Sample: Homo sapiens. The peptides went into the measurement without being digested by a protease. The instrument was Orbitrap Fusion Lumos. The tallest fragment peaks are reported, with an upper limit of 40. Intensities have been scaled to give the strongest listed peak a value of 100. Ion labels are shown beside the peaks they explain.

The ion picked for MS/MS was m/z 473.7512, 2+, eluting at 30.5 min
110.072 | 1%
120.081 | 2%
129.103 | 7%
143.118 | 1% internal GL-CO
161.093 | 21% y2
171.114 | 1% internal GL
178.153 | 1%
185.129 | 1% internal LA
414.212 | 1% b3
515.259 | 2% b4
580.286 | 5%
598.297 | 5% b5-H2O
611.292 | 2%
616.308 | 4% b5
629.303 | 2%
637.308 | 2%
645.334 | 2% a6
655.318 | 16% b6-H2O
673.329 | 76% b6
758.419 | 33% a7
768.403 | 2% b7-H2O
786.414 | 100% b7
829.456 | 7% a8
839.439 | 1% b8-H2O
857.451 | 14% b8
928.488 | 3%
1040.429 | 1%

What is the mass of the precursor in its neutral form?
945.488 Da = 2 × (m/z − 1.00728).

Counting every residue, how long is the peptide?
Number of residues: 9.

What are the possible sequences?
REQTTGLAA 0.99